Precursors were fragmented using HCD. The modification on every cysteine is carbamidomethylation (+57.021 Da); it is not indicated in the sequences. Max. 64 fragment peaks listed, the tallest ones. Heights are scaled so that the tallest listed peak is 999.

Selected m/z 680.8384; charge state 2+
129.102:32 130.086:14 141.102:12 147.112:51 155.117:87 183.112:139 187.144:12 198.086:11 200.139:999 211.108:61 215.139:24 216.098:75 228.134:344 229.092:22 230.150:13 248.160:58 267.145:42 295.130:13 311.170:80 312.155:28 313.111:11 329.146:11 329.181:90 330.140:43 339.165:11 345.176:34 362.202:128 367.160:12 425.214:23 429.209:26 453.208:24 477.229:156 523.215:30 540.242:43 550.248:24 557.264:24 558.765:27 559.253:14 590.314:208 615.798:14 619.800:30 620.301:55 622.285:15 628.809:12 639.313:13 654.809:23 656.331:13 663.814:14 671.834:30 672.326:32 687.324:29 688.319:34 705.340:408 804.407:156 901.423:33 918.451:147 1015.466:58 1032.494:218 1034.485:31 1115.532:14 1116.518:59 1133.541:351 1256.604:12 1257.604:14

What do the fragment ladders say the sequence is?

Charge 2+ and m/z 680.8384 put the neutral mass of the precursor at 1359.662 Da.

The y series is read from the C-terminus and starts from water plus a proton (19.018):
y1 147.112: +128.094 = K
y2 248.160: +101.048 = T
y3 362.202: +114.042 = N
y4 477.229: +115.027 = D
y5 590.314: +113.085 = L/I
y6 705.340: +115.026 = D
y7 804.407: +99.067 = V
y8 918.451: +114.044 = N
y9 1032.494: +114.043 = N
y10 1133.541: +101.047 = T
From the last y ion to the intact peptide (MH+): 227.13 = a gap (could be A + R, or L/I + N, or Q + V, in either order)

Here is the b series, read from the N-terminus and starting from a proton (1.007):
b2 228.134: +227.127 = a gap (could be A + R, or L/I + N, or Q + V, in either order)
b3 329.181: +101.047 = T
b5 557.264: +228.083 = a gap (could be M + P, or N + N, in either order)
b6 656.331: +99.067 = V

So far the sequence reads {227.127}TNNVDLDNTK, with masses in place of the unread parts. Leu and Ile weigh the same, so both are written L.

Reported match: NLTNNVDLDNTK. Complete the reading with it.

- NL: calculated 227.127, observed 227.127
The peptide's calculated mass is 1359.663 Da.

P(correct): 99%
Ion assignments: 129.102 = y1-H2O; 130.086 = y1-NH3; 147.112 = y1; 187.144 = LT-CO internal; 198.086 = TN-H2O internal; 200.139 = a2; 211.108 = b2-NH3; 215.139 = LT internal; 216.098 = TN internal; 228.134 = b2; 229.092 = NN internal; 230.150 = y2-H2O; 248.160 = y2; 311.170 = b3-H2O; 312.155 = b3-NH3; 329.146 = NVD internal; 329.181 = b3; 330.140 = TNN internal; 345.176 = y3-NH3; 362.202 = y3; 425.214 = b4-H2O; 429.209 = TNNV internal; 477.229 = y4; 540.242 = b5-NH3; 557.264 = b5; 558.765 = y10-NH3++; 590.314 = y5; 639.313 = b6-NH3; 656.331 = b6; 671.834 = precursor-H2O++; 672.326 = precursor-NH3++; 687.324 = y6-H2O; 688.319 = y6-NH3; 705.340 = y6; 804.407 = y7; 901.423 = y8-NH3; 918.451 = y8; 1015.466 = y9-NH3; 1032.494 = y9; 1115.532 = y10-H2O; 1116.518 = y10-NH3; 1133.541 = y10